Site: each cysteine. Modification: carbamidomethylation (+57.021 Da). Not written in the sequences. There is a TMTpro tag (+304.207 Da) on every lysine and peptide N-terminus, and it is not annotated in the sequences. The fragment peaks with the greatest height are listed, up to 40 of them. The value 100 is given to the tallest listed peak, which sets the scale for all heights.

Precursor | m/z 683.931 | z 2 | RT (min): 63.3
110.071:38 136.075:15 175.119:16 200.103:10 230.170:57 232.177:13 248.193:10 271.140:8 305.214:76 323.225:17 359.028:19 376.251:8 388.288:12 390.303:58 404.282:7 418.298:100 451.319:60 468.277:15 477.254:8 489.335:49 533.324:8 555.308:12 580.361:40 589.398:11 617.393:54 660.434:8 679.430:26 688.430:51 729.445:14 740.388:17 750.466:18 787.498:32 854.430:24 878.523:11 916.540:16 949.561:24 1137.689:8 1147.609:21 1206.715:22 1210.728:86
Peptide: IAQAVEK (prob. 0.99)
Chemical formula: C49[13C]14H109N11[15N]4O17; Explained intensity: 59%; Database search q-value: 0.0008; Protein match: Beta-enolase (Eno3, P21550); Protein's organism: Mus musculus; Observed mass: 1365.847 Da
Peak annotations:
  451.319 y_1
  580.361 y_2
  679.430 y_3
  750.466 y_4
  878.523 y_5
  949.561 y_6
  418.298 b_1
  489.335 b_2
  617.393 b_3
  688.430 b_4
  787.498 b_5
  916.540 b_6
  390.303 a_1
  589.398 a_3
  660.434 a_4
  200.103 AQ internal
  271.140 AQA internal
  305.214 intact tag

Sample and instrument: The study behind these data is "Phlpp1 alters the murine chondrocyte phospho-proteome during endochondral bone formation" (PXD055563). Taxon: Mus musculus. Recorded for this sample: material: chondrocytes; extract: total protein (unenriched); fraction: 09. The digesting enzyme was trypsin. Acquired on Orbitrap Fusion Lumos.